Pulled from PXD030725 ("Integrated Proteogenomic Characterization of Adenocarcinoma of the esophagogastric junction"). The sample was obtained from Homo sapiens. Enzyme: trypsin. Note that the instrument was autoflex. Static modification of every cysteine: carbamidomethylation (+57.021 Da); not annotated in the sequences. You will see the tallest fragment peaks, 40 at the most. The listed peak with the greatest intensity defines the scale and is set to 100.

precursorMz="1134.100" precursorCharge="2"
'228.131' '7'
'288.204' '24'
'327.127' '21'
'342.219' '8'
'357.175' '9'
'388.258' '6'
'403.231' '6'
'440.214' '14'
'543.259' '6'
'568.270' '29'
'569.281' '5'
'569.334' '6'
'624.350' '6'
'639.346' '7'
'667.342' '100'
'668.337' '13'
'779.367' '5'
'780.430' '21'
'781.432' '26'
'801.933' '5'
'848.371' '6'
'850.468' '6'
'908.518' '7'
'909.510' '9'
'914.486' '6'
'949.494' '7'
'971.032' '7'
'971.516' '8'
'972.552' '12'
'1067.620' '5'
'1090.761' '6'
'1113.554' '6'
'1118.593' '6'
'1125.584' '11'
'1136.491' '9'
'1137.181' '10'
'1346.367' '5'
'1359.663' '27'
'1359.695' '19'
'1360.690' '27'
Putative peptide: (+26)-NADLQVLKPEPELVYEDLR
Probability: 90%
Cleavages seen: 9 of 18; Protein's organism: Homo sapiens; Observed mass: 2266.185 Da; Residues the ladder does not order: N1-D3, P9-E12, L13-E16, L18-R19
Fragment ions: 667.342 -> b6, 568.270 -> b5, 1359.663 -> y11, 1360.690 -> b12, 288.204 -> y2, 780.430 -> b7, 327.127 -> b3, 440.214 -> b4, 1125.584 -> parent-17(2+), 357.175 -> internal DLQ, 639.346 -> a6, 971.032 -> y16(2+), 908.518 -> b8, 914.486 -> y15(2+), 850.468 -> y14(2+), 403.231 -> y3